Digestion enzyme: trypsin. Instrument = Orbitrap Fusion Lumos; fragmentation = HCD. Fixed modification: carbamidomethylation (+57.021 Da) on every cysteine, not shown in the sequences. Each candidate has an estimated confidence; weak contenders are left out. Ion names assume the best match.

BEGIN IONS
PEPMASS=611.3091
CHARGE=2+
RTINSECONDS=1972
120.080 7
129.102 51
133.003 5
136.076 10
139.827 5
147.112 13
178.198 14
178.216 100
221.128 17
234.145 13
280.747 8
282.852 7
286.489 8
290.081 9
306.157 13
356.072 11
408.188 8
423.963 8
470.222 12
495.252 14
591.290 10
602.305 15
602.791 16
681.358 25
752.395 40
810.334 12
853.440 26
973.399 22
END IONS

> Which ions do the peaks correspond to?
147.112	y1 +K
234.145	y2 +S
495.252	y4 +NF
681.358	y6 +SV
752.395	y7 +A
853.440	y8 +T
470.222	b4
129.102	y1-H2O
602.305	p-H2O²⁺
602.791	p-NH3²⁺
120.080	immonium F

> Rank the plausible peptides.
(pyro)-QEKTASVNFSK
Assignment confidence: very strong, 99%

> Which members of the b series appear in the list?
b4.

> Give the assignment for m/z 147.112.
m/z 147.112 is due to y1, that is, the last residue (K), charge 1+.